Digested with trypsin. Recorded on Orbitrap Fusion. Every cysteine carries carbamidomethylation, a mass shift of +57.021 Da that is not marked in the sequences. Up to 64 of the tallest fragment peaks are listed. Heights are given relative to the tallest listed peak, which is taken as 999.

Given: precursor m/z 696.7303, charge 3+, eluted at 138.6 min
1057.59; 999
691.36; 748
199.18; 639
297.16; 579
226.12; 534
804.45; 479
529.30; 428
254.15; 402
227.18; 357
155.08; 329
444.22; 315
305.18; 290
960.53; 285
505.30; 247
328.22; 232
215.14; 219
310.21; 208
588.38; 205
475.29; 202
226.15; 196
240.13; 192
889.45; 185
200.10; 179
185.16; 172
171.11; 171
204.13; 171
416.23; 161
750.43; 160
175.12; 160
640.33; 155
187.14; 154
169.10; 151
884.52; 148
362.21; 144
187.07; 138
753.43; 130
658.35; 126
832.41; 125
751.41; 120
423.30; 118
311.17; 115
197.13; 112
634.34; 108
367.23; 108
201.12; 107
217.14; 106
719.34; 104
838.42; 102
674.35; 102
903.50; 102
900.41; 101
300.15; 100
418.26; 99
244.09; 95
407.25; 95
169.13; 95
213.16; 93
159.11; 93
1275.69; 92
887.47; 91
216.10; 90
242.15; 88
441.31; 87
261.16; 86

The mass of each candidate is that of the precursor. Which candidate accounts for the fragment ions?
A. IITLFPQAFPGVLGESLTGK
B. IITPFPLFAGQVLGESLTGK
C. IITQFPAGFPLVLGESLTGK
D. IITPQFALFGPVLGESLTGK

It is A, IITLFPQAFPGVLGESLTGK. Matching b and y ions: 16 for A, 11 for B, 10 for C and 13 for D.

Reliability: high
Labelled peaks: PG internal = 155.08, LG internal = 171.11, VL-CO internal = 185.16, GE internal = 187.07, IT-CO internal = 187.14, IT-H2O internal = 197.13, a2 = 199.18, QA internal = 200.10, y4-NH3++ = 201.12, y2 = 204.13, VL internal = 213.16, IT internal = 215.14, PQ internal = 226.12, b2 = 227.18, PGV internal = 254.15, LF internal = 261.16, PQA internal = 297.16, LGE internal = 300.15, y3 = 305.18, b3-H2O = 310.21, b3 = 328.22, TLF internal = 362.21, PGVL internal = 367.23, y4 = 418.26, b4-H2O = 423.30, b4 = 441.31, FPQA internal = 444.22, ITLF internal = 475.29, y5 = 505.30, y11++ = 529.30, b5 = 588.38, y6 = 634.34, y7 = 691.36, y8 = 804.45, b8 = 884.52, y10 = 960.53, y11 = 1057.59, y13 = 1275.69